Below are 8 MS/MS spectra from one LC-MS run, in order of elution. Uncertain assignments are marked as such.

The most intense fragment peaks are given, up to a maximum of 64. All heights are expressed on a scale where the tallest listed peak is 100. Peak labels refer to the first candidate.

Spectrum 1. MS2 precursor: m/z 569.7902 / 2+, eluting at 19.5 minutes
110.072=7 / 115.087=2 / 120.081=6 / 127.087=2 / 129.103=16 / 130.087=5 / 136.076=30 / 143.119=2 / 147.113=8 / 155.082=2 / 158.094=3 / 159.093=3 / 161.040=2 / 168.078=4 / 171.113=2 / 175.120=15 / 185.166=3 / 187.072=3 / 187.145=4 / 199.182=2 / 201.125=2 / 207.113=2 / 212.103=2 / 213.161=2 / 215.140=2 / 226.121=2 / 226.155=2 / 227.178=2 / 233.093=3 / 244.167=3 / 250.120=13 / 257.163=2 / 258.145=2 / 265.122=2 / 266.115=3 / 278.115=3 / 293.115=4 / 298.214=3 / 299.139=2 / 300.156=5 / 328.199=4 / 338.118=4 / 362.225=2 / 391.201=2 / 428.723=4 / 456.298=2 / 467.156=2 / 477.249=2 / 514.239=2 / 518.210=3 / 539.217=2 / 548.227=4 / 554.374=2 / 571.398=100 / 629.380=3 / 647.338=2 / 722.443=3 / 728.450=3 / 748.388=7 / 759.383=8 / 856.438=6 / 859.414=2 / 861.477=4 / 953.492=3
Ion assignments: 175.120: y1 | 759.383: y6 | 856.438: y7 | 428.723: y7^2 | 953.492: y8 | 477.249: b5 | 168.078: b2-18 | 266.115: b3-17 | 158.094: a2
Hits:
1. QGPPPMVQER | 80%
2. NYITGNTVEK | 10%
More than one peptide fits the precursor and some of the fragments.
Neutral mass: 1137.566 Da

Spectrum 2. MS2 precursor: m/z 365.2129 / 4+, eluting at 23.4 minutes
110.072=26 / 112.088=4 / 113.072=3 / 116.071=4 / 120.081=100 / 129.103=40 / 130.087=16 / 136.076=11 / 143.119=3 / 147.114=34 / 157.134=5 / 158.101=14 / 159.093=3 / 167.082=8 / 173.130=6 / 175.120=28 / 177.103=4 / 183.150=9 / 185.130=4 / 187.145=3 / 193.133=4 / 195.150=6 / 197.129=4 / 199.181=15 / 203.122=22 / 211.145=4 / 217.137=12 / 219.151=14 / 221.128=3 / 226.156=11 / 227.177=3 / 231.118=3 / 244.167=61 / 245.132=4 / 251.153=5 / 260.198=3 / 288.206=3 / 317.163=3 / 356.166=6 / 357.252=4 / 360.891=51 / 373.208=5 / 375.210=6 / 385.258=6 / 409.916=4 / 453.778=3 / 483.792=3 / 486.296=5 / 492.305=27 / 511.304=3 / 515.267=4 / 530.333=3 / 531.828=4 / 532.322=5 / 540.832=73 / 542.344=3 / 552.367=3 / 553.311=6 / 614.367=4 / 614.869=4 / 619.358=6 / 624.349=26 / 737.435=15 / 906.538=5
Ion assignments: 175.120: y1 | 492.305: y8^2 | 540.832: y9^2 | 360.891: y9^3 | 614.367: y10^2 | 409.916: y10^3 | 231.118: b2 | 483.792: y8-17^2 | 531.828: y9-18^2 | 532.322: y9-17^2 | 203.122: a2 | 217.137: FP-28 internal | 226.156: KP internal | 245.132: FP internal | 112.088: Imm-R-17 | 120.081: Imm-F | 614.869: y10^2 M+1
Hits:
1. MVFPGLK(me3)KPQDR | 20%
2. MVFPGLKK(me3)PQDR | 20%
Localization is not certain.
Neutral mass: 1456.822 Da

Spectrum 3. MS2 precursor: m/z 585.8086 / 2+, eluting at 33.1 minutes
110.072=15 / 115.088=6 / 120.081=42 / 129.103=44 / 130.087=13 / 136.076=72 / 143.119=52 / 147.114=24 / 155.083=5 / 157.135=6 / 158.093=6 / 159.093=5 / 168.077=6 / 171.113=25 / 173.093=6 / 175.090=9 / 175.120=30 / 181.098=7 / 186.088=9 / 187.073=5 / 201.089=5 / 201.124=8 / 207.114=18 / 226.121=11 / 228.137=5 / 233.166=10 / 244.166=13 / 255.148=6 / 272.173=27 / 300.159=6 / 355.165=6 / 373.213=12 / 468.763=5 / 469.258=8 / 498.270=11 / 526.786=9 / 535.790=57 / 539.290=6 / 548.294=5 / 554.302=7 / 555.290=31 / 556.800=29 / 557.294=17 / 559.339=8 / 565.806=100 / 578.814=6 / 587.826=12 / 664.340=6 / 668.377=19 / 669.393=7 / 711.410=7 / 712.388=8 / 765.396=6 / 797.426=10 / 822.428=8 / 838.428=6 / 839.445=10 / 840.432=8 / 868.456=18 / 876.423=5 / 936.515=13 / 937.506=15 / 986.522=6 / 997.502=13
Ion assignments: 175.120: y1 | 272.173: y2 | 498.270: y4 | 555.290: y5 | 668.377: y6 | 797.426: y7 | 868.456: y8 | 997.502: y9 | 171.113: b2 | 300.159: b3 | 158.093: y1-17 | 255.148: y2-17 | 143.119: a2
Hits:
1. GIEAELGPEPR as its M+3 isotope | 99%
Calculated mass: 1166.5932 Da
Neutral mass: 1169.603 Da (M+3 peak)
Residues whose order the peaks leave open: G1-I2, P8-E9

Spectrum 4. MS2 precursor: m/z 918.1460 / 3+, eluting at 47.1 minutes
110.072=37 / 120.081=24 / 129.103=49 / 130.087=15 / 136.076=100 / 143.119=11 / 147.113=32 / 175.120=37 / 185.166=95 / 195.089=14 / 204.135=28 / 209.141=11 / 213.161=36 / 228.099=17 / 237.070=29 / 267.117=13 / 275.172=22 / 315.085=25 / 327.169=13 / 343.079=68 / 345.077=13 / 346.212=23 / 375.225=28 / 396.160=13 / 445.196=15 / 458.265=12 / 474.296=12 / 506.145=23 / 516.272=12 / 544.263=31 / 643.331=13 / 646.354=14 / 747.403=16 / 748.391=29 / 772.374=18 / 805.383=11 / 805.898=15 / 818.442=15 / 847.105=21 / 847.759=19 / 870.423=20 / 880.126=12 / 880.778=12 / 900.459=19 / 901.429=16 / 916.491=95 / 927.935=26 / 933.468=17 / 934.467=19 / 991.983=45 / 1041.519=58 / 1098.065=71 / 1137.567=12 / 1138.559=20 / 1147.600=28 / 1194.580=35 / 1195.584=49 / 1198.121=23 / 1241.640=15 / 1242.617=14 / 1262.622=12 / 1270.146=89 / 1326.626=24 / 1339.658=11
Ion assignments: 175.120: y1 | 772.374: y6 | 1242.617: y10 | 1339.658: y11 | 748.391: y12^2 | 805.898: y13^2 | 870.423: y14^2 | 927.935: y15^2 | 991.983: y16^2 | 1041.519: y17^2 | 1098.065: y18^2 | 1147.600: y19^2 | 1198.121: y20^2 | 1241.640: y21^2 | 1270.146: y22^2 | 847.105: y22^3 | 880.126: y23^3 | 213.161: b2 | 458.265: b5 | 185.166: a2 | 120.081: Imm-F | 136.076: Imm-Y
Hits:
1. LVGSTVLVKDEDRPVLEEGEFYTR as its M+1 isotope | 99%
Calculated mass: 2750.4127 Da
Neutral mass: 2751.416 Da (M+1 peak)
Residues whose order the peaks leave open: V15-E18, G19-T23

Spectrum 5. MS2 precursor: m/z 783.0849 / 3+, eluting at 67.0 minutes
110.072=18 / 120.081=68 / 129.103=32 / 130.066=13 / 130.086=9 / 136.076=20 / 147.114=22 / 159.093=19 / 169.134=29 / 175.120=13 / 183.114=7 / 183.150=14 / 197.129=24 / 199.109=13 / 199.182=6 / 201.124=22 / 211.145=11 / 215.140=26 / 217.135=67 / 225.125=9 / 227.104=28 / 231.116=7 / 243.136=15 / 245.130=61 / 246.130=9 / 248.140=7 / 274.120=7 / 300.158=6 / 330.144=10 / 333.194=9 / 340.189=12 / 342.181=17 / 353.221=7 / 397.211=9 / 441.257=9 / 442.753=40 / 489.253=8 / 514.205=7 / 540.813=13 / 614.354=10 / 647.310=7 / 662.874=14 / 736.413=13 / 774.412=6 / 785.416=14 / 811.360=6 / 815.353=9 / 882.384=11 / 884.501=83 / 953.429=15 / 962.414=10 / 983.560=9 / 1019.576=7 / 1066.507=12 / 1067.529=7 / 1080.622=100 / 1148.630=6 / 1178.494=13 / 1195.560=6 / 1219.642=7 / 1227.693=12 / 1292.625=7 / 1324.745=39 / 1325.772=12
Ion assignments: 147.114: y1 | 1219.642: y11 | 129.103: y1-18 | 130.086: y1-17 | 201.124: a2 | 120.081: Imm-F
Hits:
1. EVPVEAVFQKDEMVDIIGVTK as its M+1 isotope | 45%
2. VTSISLAGSRGTPAYRHNSMIK as its M+1 isotope | 15%
More than one peptide fits the precursor and some of the fragments.
Neutral mass: 2346.233 Da (M+1 peak)

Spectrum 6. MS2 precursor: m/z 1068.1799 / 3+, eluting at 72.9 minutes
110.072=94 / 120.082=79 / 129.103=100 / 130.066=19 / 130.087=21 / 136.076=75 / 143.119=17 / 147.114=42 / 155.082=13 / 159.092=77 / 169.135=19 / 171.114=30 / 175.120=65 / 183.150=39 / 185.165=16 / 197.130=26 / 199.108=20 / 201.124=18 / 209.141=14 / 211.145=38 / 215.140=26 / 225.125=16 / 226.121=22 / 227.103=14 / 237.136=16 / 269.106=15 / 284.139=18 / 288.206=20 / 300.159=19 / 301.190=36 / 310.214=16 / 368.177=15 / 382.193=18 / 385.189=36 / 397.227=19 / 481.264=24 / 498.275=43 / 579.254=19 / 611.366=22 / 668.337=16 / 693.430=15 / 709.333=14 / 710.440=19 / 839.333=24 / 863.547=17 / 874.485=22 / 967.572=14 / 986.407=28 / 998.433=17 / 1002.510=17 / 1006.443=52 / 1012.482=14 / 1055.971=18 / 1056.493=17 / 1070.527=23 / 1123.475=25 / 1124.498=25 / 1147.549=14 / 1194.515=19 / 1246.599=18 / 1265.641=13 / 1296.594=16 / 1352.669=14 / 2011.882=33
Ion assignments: 175.120: y1 | 579.254: y5 | 839.333: y7 | 986.407: y8 | 1123.475: y9 | 1194.515: y10 | 2011.882: y17 | 1006.443: y17^2 | 1055.971: y18^2 | 1124.498: y19^2 | 1352.669: y23^2 | 199.108: b2 | 385.189: b3 | 498.275: b4 | 611.366: b5 | 710.440: b6 | 874.485: b15-17^2 | 171.114: a2 | 169.135: VP-28 internal | 183.150: PI-28 internal | 197.130: VP internal | 209.141: HV-28 internal | 211.145: PI internal | 237.136: HV internal | 269.106: MH internal | 284.139: PW internal | 310.214: VPI internal | 368.177: MHV internal | 382.193: LMH internal | 397.227: PWL internal | 481.264: VLMH internal | 110.072: Imm-H | 120.082: Imm-F | 136.076: Imm-Y | 159.092: Imm-W
Hits:
1. TPWLIVLMHVPIYNSNEAHFMEGESMR as its M+1 isotope | 99%
Calculated mass: 3200.5246 Da
Neutral mass: 3201.518 Da (M+1 peak)
Residues whose order the peaks leave open: T1-P2, L7-M8, P11-E17, M21-E22, G23-M26

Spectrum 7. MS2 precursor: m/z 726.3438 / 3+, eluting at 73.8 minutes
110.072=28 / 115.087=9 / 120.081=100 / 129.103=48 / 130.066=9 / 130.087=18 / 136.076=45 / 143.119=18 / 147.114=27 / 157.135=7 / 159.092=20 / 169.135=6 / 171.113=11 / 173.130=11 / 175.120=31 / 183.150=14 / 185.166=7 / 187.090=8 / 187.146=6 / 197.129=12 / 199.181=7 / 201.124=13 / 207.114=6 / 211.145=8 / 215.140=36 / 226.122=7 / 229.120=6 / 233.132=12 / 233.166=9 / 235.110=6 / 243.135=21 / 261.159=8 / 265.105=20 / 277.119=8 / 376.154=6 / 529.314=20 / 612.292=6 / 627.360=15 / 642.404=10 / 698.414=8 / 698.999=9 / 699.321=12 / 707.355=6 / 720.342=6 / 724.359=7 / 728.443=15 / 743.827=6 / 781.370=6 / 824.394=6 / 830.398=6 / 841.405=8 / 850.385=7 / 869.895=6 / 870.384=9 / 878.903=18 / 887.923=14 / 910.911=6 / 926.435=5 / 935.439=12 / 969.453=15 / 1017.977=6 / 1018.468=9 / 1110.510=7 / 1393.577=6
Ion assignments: 175.120: y1 | 529.314: y5 | 642.404: y6 | 830.398: y14^2 | 887.923: y15^2 | 969.453: y16^2 | 1017.977: y17^2 | 878.903: y15-18^2 | 115.087: a2 | 720.342: parent-18^3 | 376.154: PYD internal | 120.081: Imm-F | 136.076: Imm-Y
Hits:
1. AAPYDVYDQLDFDIPVGTR plus a sodium ion in place of a proton (+21.982 Da), site not determined | 40%
Neutral mass: 2176.010 Da

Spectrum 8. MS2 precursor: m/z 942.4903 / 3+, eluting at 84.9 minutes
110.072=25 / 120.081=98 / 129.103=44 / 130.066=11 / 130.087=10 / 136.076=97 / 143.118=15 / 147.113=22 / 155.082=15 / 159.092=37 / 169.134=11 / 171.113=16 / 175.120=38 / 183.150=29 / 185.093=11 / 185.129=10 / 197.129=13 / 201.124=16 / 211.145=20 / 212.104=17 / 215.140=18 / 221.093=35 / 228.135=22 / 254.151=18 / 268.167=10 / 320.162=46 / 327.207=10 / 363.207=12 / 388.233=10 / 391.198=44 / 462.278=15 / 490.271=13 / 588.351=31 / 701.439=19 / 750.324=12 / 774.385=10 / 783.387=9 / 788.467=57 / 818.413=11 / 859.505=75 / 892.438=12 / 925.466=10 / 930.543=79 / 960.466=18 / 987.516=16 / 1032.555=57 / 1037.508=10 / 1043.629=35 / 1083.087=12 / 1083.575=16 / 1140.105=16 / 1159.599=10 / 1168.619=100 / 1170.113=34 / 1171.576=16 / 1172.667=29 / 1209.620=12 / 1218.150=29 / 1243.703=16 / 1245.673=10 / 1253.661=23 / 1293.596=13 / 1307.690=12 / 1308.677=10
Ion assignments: 175.120: y1 | 388.233: y4 | 588.351: y6 | 701.439: y7 | 788.467: y8 | 859.505: y9 | 930.543: y10 | 1043.629: y11 | 1172.667: y12 | 1243.703: y13 | 1032.555: y21^2 | 1083.087: y22^2 | 1140.105: y23^2 | 1168.619: y24^2 | 1218.150: y25^2 | 1253.661: y26^2 | 221.093: b2 | 320.162: b3 | 391.198: b4 | 490.271: b5 | 1159.599: y24-18^2 | 363.207: a4 | 143.118: VA-28 internal | 155.082: PG internal | 171.113: VA internal | 185.129: LA internal | 197.129: LT-18 internal | 201.124: SL internal | 215.140: LT internal | 228.135: GVA internal | 254.151: PGV internal | 327.207: GVAV internal | 136.076: Imm-Y
Hits:
1. YGVAVGNTPGVLTETTAELAASLSLAAAR plus a sodium ion in place of a proton (+21.982 Da), site not determined | 90%
Neutral mass: 2824.449 Da

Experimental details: Cleavage enzyme: trypsin. Fragmentation was done with HCD.